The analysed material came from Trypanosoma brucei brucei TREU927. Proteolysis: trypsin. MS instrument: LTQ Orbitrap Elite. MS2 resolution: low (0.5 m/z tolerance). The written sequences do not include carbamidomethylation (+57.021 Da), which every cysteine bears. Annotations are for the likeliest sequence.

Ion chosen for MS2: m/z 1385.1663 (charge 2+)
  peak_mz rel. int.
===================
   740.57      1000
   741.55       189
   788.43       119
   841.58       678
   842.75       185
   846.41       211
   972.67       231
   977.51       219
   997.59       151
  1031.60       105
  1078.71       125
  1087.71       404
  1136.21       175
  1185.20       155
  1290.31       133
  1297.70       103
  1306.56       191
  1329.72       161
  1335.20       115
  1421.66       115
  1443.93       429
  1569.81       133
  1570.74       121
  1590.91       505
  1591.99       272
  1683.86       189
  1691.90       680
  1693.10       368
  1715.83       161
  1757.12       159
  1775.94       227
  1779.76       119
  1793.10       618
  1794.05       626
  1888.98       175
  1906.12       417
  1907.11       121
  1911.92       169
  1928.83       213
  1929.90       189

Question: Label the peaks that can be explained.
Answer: 740.57 -> y6, 841.58 -> y7, 972.67 -> y8, 1087.71 -> y9, 1329.72 -> y11, 1443.93 -> y12, 1590.91 -> y13, 1691.90 -> y14, 1793.10 -> y15, 1906.12 -> y16, 1185.20 -> y20^2, 1306.56 -> y22^2, 977.51 -> b9, 1078.71 -> b10, 1569.81 -> b14, 1928.83 -> b17, 1775.94 -> y15-NH3, 1888.98 -> y16-NH3, 846.41 -> b8-H2O, 1779.76 -> b16-H2O, 1911.92 -> b17-NH3, 741.55 -> y6 M+1, 842.75 -> y7 M+1, 1570.74 -> b14 M+1, 1591.99 -> y13 M+1, 1794.05 -> y15 M+1, 1907.11 -> y16 M+1, 1929.90 -> b17 M+1

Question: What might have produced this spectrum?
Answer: ASQNTCAMLTTFNEIDMTPLIELR
Est. probability: 0.99

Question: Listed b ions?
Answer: b9, b10, b14 and b17.

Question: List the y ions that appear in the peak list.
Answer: y6, y7, y8, y9, y11, y12, y13, y14, y15, y16, y20 and y22.